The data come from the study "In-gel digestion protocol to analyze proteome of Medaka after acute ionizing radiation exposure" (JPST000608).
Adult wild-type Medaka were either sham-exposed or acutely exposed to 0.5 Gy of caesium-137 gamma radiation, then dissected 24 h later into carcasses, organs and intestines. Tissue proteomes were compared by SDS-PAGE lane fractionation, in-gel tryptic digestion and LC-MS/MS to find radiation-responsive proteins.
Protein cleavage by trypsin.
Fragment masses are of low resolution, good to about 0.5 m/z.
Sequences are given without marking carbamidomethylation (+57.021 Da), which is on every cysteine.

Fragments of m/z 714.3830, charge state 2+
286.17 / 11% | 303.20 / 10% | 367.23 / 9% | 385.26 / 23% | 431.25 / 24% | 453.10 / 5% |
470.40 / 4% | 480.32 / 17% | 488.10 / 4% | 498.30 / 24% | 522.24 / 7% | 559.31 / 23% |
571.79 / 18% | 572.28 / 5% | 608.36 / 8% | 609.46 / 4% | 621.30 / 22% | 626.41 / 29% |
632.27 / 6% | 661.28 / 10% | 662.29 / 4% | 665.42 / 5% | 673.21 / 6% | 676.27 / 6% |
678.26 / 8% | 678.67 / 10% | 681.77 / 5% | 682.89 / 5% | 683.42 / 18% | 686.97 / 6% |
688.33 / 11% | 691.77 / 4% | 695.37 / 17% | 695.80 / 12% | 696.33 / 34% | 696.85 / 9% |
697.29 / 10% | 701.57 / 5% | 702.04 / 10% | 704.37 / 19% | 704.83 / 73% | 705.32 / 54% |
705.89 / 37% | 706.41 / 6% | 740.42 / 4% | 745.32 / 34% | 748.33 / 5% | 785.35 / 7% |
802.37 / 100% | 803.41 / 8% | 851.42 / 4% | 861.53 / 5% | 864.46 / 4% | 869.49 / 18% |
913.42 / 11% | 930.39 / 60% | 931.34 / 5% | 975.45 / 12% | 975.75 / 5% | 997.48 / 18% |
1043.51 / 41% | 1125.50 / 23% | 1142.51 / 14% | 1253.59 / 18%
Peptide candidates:
#1 SVVVLQGGEQQQR [99%]
Mass error: -1.0 ppm
Intensity explained: 66%
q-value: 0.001
Residues the ladder does not order: S1-V2
Annotated peaks: y2 303.20 | y3 431.25 | y4 559.31 | y5 688.33 | y6 745.32 | y7 802.37 | y8 930.39 | y9 1043.51 | y9^2 522.24 | y10 1142.51 | y10^2 571.79 | y11^2 621.30 | b3 286.17 | b4 385.26 | b5 498.30 | b6 626.41 | b7 683.42 | b8 740.42 | b9 869.49 | b10 997.48 | b11 1125.50 | b12 1253.59 | y7-17 785.35 | y8-17 913.42 | b4-18 367.23 | b5-18 480.32 | b6-18 608.36 | b7-18 665.42 | b9-18 851.42 | a5 470.40 | prec-18^2 705.32 | y7 isotope 803.41 | y8 isotope 931.34